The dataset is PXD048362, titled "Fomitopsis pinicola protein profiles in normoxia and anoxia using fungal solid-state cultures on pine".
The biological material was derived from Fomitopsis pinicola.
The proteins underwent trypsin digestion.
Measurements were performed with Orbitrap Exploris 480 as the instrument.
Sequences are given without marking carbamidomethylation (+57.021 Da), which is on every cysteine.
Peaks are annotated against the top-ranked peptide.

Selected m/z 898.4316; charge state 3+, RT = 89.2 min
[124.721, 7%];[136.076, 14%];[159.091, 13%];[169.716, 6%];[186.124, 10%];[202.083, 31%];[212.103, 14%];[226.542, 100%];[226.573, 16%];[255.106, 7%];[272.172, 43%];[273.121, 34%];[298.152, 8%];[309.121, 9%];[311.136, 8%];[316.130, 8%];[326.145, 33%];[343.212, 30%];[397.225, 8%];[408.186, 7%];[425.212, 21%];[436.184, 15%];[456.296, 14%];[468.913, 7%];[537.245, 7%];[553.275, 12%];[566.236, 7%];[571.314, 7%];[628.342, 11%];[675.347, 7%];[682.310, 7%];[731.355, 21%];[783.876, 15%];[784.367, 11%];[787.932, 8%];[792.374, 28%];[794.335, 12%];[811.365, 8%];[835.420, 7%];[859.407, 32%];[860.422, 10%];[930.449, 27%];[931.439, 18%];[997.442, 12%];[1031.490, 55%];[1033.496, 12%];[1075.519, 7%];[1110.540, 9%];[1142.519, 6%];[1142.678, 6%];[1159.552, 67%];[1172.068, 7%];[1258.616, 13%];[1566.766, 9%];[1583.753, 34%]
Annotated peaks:
1159.552 y10
1031.490 y9
272.172 y2
273.121 b3
1583.753 y14
326.145 internal-PNN
859.407 y7
202.083 b2
343.212 y3
792.374 y14++
930.449 y8
731.355 y6
425.212 internal-PNNV
783.876 y14-NH3++
436.184 b4
212.103 internal-PN
456.296 y4
136.076 imm(Y)
1258.616 y11
159.091 imm(W)
997.442 b8
553.275 internal-PNNVQ
794.335 b7-NH3
860.422 y22+++
1110.540 b9
811.365 b7
316.130 internal-EW
397.225 internal-WIP
571.314 y5
566.236 b5-NH3
255.106 b3-H2O
408.186 a4
682.310 b6
1142.519 y10-NH3
First choice: NSAYFVEWIPNNVQTAQCDIAPR
P(correct): 0.99
Runners-up: nothing close
Molecular formula: C119H177N33O37S | Monoisotopic mass: 2692.2704 Da | Precursor error: +1.0 ppm | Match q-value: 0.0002 | Neutral mass: 2692.273 Da | Order not shown by the fragments: F5-V6, P10-N12, P22-R23